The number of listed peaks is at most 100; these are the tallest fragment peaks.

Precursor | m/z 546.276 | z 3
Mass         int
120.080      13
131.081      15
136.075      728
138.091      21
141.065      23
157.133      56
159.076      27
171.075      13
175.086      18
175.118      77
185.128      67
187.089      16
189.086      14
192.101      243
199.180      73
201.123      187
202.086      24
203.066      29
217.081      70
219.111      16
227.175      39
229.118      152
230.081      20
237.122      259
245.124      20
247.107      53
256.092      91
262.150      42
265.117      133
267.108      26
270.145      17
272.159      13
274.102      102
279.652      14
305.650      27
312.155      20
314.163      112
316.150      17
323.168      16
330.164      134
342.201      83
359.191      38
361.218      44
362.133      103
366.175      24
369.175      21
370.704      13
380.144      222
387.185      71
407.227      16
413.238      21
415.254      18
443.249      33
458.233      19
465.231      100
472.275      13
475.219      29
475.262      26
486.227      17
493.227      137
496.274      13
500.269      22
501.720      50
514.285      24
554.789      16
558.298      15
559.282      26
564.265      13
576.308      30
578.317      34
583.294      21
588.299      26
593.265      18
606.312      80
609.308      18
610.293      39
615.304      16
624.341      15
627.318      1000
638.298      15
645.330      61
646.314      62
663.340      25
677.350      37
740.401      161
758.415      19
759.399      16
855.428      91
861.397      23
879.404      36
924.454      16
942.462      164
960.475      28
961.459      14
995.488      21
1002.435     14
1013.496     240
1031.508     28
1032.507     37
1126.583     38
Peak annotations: -
Suggested sequence: none found
Neutral mass: 1635.806 Da

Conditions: The sample was prepared from Nitrososphaera viennensis EN76. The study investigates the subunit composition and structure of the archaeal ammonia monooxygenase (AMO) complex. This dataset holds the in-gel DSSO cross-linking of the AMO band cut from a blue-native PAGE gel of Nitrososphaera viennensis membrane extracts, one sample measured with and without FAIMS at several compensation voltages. The sample: strain: EN76; material: membrane protein complex (ammonia monooxygenase band); treatment: DSSO cross-linking; medium: freshwater medium with ammonium chloride and pyruvate, continuous culture; extract: DDM membrane extract, BN-PAGE band 7. The proteins were cleaved with trypsin. The mass spectrometer used was Q Exactive HF, with HCD as the fragmentation method.